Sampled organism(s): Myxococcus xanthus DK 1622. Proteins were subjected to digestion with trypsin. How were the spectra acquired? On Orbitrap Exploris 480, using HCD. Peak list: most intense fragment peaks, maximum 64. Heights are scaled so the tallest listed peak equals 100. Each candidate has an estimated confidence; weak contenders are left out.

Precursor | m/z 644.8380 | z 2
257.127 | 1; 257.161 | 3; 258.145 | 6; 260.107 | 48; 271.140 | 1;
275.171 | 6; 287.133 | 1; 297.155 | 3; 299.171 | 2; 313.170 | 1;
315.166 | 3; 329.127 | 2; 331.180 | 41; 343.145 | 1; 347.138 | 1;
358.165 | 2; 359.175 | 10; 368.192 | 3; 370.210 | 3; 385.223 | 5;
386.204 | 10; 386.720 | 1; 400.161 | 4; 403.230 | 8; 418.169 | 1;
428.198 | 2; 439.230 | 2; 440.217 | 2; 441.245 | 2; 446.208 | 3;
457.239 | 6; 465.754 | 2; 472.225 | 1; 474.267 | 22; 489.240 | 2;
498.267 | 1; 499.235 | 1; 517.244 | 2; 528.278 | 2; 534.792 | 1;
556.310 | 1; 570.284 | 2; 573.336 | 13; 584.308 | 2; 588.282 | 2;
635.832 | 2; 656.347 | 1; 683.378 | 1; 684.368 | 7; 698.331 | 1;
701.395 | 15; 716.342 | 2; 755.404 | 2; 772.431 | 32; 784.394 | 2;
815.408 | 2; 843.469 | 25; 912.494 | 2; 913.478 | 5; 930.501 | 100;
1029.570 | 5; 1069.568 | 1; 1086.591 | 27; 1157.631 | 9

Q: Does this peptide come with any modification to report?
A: None to report.

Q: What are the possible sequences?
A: MAGTRAPSRWR
Conf.: confident
Other contenders: -

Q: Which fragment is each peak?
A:
260.11 b3
343.15 b4-H2O
386.72 y6++
499.24 b5-H2O
534.79 y9-H2O++
570.28 b6-H2O
588.28 b6
635.83 precursor-H2O++
683.38 y5-H2O
684.37 y5-NH3
701.40 y5
755.40 y6-NH3
772.43 y6
1029.57 y8
1069.57 y9-NH3
1086.59 y9
1157.63 y10